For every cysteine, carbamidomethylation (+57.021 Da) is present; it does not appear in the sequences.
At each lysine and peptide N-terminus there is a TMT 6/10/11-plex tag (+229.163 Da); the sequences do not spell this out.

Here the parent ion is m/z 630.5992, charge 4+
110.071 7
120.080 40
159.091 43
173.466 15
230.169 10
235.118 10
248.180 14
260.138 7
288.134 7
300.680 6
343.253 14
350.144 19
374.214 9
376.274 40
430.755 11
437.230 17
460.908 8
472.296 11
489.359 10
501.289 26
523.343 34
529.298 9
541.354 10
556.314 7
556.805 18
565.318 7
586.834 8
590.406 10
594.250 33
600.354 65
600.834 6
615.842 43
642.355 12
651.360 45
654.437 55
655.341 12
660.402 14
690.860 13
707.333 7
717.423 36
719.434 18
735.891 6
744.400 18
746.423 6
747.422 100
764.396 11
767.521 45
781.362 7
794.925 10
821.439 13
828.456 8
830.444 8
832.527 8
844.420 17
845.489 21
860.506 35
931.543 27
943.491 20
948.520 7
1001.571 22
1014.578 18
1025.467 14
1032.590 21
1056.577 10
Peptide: IEQFLATWATQGVQGHFK
Reliability: 99%
Mods: only the fixed ones; Monoisotopic mass: 2518.3738 Da; Precursor mass error: -2.4 ppm; Bond coverage: 16 of 17; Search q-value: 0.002; Protein: Kynureninase (BNA5, G0S6V5); Residues: 84-101; Protein's organism: Chaetomium thermophilum; Order taken from the database: G12-V13
Interpreted peaks: 110.071 (imm(H)), 120.080 (imm(F)), 159.091 (imm(W)), 230.169 (whole tag), 260.138 (TW-CO internal), 288.134 (TW internal), 343.253 (b1), 376.274 (y1), 472.296 (b2), 501.289 (y7^2), 523.343 (y2), 556.805 (y8-NH3^2), 565.318 (y8^2), 600.354 (b3), 615.842 (y9^2), 642.355 (y10-H2O^2), 651.360 (y10^2), 660.402 (y3), 717.423 (y4), 735.891 (y11-NH3^2), 744.400 (y11^2), 747.422 (b4), 794.925 (y12^2), 821.439 (y13-H2O^2), 828.456 (y5-NH3), 830.444 (y13^2), 845.489 (y5), 860.506 (b5), 931.543 (b6), 1001.571 (y7), 1014.578 (b7-H2O), 1032.590 (b7)

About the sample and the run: Material from Thermochaetoides thermophila was analysed. Recorded for this sample: strain: CGMCC 3.17990; material: mycelium; medium: CCM medium; time: 3 days growth; temperature: 30, 50 and 55 °C mixed in one TMT set; fraction: 12. The peptides come from proteins digested with trypsin. For these measurements the instrument was Q Exactive Plus and fragmentation was done by HCD.